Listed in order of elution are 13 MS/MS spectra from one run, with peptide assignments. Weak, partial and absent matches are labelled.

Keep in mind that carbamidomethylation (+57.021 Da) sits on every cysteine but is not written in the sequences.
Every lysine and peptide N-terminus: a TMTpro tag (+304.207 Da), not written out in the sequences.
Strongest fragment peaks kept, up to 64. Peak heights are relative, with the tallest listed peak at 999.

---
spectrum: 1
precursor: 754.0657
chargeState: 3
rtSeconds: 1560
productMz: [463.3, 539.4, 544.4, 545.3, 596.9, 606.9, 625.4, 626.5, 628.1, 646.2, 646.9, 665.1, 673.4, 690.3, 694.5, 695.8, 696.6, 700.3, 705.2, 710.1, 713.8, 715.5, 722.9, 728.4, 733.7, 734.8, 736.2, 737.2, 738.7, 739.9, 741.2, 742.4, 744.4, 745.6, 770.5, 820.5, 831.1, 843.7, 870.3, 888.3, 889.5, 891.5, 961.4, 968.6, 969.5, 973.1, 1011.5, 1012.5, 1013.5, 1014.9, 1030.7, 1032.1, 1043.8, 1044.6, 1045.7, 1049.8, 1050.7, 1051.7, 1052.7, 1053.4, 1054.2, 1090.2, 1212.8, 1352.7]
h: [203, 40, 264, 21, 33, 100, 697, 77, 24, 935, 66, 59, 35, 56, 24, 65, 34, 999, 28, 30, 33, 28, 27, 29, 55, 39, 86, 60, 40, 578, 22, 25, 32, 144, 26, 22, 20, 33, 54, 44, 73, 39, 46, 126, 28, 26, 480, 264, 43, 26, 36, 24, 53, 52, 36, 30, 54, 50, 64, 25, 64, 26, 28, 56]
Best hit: unidentified
Measured neutral mass: 2259.175 Da

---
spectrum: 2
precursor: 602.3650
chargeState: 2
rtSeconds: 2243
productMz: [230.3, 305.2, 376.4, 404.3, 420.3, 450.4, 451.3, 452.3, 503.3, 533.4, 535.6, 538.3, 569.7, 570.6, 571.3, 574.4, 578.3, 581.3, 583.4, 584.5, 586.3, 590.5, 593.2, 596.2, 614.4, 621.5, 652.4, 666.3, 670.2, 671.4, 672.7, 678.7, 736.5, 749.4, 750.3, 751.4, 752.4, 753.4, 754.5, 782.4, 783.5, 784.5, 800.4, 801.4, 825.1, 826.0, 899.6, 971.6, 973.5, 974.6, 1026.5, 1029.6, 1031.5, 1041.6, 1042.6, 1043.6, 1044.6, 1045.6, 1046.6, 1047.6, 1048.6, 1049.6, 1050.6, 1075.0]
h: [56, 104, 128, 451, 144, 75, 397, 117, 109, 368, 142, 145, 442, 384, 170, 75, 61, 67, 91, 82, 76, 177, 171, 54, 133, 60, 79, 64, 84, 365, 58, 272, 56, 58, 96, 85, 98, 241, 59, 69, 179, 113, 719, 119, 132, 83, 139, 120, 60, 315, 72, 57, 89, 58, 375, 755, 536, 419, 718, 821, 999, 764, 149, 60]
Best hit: no peptide assigned
Measured neutral mass: 1202.715 Da

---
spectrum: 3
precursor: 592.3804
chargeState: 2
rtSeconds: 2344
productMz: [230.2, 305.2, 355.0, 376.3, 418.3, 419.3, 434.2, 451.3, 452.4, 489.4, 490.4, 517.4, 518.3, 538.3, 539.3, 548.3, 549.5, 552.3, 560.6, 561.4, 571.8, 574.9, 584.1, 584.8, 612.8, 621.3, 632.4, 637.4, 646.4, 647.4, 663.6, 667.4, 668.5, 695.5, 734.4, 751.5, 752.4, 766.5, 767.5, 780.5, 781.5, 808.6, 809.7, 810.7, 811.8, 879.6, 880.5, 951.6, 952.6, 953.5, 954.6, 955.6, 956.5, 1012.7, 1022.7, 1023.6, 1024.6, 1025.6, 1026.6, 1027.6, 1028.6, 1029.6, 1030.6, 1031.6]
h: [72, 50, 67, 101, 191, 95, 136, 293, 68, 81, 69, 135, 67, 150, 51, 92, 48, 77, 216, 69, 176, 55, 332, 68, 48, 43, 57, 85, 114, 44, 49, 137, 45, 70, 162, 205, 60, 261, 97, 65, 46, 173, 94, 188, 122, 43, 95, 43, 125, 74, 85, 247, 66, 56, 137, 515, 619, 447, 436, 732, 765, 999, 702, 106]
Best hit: not identified
Measured neutral mass: 1182.746 Da

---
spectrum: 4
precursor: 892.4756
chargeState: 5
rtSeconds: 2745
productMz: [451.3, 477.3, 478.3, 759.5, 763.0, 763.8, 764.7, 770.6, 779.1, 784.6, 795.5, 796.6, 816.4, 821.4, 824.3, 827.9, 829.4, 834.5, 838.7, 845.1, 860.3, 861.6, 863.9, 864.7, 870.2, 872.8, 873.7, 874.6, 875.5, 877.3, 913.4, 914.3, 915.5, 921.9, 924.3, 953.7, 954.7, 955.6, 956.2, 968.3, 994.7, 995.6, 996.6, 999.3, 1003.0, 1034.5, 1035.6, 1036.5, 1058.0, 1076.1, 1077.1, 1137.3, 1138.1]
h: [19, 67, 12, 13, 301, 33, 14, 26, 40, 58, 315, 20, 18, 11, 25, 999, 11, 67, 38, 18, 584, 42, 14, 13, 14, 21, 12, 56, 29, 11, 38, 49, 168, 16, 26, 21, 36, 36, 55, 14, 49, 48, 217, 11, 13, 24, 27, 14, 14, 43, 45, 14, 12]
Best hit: unknown
Measured neutral mass: 4457.342 Da

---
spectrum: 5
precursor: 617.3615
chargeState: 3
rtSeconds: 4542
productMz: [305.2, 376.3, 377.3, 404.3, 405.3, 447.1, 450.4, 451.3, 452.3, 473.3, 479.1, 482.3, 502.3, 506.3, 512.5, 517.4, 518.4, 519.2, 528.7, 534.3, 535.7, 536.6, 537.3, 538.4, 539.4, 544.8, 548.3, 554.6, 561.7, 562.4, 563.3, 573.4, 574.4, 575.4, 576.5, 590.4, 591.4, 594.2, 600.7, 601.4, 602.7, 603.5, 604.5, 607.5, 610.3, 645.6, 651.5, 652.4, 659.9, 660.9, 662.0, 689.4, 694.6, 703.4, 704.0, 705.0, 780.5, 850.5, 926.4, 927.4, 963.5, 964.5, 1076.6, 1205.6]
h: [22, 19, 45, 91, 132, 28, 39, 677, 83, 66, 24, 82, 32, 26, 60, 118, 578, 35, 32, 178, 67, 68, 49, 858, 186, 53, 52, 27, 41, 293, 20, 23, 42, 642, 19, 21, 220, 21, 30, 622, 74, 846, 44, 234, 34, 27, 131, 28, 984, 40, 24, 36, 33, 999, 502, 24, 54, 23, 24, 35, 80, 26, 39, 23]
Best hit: none found
Measured neutral mass: 1849.063 Da

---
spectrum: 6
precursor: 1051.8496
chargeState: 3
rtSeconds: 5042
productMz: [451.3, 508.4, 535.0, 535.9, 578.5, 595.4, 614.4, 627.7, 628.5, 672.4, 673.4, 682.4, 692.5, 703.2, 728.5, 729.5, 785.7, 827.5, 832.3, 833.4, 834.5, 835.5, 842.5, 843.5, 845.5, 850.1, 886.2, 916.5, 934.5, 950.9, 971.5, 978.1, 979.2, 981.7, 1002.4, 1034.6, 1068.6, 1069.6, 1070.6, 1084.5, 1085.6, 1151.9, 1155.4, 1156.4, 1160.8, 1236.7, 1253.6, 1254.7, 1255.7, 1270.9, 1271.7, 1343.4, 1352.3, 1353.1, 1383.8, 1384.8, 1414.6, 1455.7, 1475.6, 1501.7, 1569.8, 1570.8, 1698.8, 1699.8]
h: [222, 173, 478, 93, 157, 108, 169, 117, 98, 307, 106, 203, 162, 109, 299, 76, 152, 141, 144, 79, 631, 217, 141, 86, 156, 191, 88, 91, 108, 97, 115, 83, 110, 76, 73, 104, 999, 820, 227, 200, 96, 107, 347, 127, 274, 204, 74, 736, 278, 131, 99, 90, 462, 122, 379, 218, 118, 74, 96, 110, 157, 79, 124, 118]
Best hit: unassigned
Measured neutral mass: 3152.527 Da

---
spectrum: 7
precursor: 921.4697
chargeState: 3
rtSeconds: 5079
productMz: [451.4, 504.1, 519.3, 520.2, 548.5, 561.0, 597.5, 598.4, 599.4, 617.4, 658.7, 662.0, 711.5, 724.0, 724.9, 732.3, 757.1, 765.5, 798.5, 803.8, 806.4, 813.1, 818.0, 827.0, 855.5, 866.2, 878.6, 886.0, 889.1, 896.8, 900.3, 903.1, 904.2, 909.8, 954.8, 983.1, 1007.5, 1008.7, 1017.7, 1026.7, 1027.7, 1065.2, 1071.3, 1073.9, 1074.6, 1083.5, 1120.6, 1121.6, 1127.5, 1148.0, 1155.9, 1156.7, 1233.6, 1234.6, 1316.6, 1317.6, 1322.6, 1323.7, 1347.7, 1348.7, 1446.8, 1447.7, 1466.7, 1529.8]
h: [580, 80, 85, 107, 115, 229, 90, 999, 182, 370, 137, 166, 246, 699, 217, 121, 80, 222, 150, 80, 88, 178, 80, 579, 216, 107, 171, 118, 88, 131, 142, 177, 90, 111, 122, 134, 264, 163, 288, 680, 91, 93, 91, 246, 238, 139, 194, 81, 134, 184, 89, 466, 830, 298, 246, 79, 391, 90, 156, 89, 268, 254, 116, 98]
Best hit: not identified
Measured neutral mass: 2761.387 Da

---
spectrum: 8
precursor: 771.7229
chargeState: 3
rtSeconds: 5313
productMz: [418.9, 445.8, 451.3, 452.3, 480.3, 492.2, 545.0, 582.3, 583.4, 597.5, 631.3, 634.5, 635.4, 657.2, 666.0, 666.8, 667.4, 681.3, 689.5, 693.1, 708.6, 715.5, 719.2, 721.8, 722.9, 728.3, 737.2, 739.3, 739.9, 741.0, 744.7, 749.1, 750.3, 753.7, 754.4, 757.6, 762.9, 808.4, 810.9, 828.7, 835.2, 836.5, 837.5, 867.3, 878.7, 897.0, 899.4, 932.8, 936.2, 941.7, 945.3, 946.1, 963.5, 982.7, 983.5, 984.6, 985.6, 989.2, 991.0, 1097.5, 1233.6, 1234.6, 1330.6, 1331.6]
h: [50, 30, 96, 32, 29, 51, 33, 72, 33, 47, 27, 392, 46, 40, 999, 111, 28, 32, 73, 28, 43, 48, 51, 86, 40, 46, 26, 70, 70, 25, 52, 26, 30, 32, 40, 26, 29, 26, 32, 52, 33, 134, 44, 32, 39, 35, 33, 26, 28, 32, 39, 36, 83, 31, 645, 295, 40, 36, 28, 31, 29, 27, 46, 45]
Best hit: unidentified
Measured neutral mass: 2312.147 Da

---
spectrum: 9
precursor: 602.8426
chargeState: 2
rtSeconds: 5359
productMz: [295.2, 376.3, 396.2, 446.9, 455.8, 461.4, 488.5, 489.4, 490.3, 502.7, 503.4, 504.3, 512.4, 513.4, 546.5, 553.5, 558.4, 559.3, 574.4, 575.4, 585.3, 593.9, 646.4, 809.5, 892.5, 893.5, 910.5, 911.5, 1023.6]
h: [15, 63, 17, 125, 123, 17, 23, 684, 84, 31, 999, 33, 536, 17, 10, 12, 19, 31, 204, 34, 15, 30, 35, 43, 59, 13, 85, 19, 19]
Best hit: unidentified
Measured neutral mass: 1203.671 Da

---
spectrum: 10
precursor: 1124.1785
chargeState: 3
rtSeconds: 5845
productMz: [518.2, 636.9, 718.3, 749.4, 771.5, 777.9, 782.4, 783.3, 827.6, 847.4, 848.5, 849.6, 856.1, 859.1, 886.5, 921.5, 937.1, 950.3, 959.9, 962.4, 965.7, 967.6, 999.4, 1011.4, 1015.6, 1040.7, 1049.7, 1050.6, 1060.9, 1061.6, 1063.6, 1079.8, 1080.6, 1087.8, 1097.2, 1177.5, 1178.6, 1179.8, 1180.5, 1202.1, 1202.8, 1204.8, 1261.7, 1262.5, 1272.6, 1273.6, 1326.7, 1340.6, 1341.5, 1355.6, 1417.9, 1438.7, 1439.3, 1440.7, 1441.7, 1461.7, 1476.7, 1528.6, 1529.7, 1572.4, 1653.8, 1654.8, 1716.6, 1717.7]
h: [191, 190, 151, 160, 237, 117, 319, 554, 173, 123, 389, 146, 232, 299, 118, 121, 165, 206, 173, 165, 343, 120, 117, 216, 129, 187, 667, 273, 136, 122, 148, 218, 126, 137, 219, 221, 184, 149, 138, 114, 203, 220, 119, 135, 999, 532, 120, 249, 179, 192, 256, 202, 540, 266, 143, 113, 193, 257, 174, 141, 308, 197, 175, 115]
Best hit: no peptide assigned
Measured neutral mass: 3369.514 Da

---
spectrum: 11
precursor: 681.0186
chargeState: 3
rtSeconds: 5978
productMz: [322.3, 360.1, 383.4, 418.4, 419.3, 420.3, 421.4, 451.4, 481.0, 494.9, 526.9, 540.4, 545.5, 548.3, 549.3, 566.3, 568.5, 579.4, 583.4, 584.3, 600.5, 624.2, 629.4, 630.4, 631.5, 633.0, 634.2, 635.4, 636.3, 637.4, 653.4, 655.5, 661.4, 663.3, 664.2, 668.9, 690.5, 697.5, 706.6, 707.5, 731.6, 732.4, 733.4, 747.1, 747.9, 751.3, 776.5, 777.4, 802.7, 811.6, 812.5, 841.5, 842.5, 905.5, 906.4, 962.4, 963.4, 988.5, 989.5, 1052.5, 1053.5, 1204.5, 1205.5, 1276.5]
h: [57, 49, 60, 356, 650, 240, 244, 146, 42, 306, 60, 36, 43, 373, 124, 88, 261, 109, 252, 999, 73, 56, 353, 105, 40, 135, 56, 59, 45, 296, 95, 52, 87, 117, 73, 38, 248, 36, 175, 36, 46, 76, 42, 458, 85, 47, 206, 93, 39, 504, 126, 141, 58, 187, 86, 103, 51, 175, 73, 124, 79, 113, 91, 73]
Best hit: no reliable match
Measured neutral mass: 2040.034 Da

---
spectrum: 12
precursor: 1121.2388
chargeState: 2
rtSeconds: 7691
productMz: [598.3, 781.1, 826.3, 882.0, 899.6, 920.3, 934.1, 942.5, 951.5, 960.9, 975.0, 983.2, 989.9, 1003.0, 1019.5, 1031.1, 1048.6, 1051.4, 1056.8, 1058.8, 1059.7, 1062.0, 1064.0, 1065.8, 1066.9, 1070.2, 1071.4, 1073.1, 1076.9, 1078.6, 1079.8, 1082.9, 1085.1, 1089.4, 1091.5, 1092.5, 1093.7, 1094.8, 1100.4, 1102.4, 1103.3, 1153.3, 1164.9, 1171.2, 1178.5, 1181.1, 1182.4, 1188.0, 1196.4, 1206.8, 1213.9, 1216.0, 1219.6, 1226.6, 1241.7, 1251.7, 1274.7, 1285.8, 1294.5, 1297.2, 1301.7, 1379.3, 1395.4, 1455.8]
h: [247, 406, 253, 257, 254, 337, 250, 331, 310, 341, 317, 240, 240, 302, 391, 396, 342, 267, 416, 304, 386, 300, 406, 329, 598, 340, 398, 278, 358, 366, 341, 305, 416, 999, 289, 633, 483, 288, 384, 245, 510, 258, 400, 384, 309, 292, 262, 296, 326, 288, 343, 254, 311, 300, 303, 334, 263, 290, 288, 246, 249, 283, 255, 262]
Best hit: no reliable match
Measured neutral mass: 2240.463 Da

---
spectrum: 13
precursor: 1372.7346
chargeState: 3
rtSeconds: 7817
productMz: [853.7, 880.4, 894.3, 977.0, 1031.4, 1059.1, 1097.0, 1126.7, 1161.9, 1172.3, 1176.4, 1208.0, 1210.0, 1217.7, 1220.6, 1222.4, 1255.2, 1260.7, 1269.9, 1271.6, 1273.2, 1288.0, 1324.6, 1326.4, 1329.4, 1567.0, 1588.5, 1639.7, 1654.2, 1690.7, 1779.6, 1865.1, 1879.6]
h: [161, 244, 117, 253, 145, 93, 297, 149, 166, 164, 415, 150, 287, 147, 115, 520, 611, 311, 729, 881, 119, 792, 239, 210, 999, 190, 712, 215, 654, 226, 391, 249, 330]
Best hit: unknown
Measured neutral mass: 4115.182 Da

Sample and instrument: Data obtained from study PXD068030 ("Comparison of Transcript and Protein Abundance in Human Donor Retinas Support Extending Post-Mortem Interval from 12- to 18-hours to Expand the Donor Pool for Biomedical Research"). The origin of the sample is Homo sapiens. The sample: material: retina (macular punch inferior to fovea); mixed in multiplex: post-mortem interval 12 h and 18 h, 7 donors; fraction: high pH fraction 26% acetonitrile. The protein sample was treated with trypsin for digestion. The fragmentation method was CID, and the measurements were made on Orbitrap Eclipse. The fragment scans are low resolution (about ±0.5 m/z).